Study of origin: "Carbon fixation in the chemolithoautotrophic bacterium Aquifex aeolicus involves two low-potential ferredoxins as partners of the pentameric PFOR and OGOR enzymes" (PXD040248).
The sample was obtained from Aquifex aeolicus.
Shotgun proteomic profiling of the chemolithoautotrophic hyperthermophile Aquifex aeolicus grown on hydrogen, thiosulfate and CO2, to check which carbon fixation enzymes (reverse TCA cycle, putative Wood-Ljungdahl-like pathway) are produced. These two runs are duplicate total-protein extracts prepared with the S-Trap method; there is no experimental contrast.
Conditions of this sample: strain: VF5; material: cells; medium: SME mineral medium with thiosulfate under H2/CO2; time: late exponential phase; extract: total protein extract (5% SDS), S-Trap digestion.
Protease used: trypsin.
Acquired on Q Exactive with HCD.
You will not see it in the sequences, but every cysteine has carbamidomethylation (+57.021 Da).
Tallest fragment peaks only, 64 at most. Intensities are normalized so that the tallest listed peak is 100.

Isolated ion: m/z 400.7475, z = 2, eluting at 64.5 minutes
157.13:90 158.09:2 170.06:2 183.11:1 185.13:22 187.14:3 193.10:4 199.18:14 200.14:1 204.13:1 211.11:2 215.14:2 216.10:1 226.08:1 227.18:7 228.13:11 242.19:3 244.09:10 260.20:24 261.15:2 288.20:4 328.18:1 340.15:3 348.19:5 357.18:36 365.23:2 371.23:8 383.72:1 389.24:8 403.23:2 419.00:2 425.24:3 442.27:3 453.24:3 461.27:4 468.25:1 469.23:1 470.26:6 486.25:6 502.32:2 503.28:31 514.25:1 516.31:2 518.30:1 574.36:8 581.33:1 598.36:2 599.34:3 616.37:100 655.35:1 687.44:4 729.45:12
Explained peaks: 260.20 y2+ +LK | 389.24 y3+ +E | 503.28 y4+ +N | 616.37 y5+ +L | 729.45 y6+ +L | 365.23 y6++ | 185.13 b2+ +AL | 242.19 y2-H2O+ | 371.23 y3-H2O+ | 486.25 y4-NH3+ | 598.36 y5-H2O+ | 599.34 y5-NH3+ | 157.13 a2+ | 199.18 internal LL-CO | 200.14 internal LN-CO | 216.10 internal NE-CO | 226.08 internal NE-H2O | 227.18 internal LL | 228.13 internal LN | 244.09 internal NE | 357.18 internal LNE | 470.26 internal LLNE
Potential peptides:
1. ALLNELK 0.99
Molecular formula: C36H65N9O11
Calculated monoisotopic mass: 799.4804 Da
Precursor error: +0.1 ppm
Organism: Aquifex aeolicus
Precursor neutral mass: 799.480 Da
Order not fixed by the main ion series: L6-K7